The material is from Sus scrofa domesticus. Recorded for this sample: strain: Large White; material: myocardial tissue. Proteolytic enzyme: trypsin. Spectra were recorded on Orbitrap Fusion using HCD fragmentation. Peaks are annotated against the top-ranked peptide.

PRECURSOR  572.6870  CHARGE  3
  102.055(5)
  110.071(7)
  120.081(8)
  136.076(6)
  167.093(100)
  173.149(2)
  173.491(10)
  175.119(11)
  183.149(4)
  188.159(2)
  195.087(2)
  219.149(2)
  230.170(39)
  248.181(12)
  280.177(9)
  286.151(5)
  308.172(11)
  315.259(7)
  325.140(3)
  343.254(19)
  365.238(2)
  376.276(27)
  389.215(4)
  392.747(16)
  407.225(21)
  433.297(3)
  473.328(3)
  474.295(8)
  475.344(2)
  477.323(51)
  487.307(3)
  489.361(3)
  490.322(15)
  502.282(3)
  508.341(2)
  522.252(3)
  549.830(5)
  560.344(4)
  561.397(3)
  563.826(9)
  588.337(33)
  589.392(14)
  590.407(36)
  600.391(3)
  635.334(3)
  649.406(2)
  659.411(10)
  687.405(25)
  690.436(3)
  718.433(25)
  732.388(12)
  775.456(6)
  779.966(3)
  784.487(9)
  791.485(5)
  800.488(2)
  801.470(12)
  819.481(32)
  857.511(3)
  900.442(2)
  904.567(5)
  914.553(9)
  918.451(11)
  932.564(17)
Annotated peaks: 376.276 is y1; 477.323 is y2; 590.407 is y3; 784.487 is y4; 392.747 is y4++; 687.405 is y9++; 343.254 is b1; 490.322 is b2; 589.392 is b3; 718.433 is b4; 819.481 is b5; 932.564 is b6; 563.826 is b7++; 801.470 is b5-H2O; 914.553 is b6-H2O; 315.259 is a1; 561.397 is a3; 690.436 is a4; 791.485 is a5; 904.567 is a6; 280.177 is internal LH[Carbamidomethyl]-CO; 308.172 is internal LH[Carbamidomethyl]; 102.055 is E immonium; 110.071 is H immonium; 120.081 is F immonium; 230.170 is whole tag
Proposed peptide: [TMT6plex]-LFVETLH[Carbamidomethyl]ITK[TMT6plex] - 0.90
Theoretical neutral mass: 1715.0387 Da
Mass error: +0.3 ppm
Intensity explained: 57%
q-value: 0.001
Observed mass: 1715.039 Da
Order taken from the database: none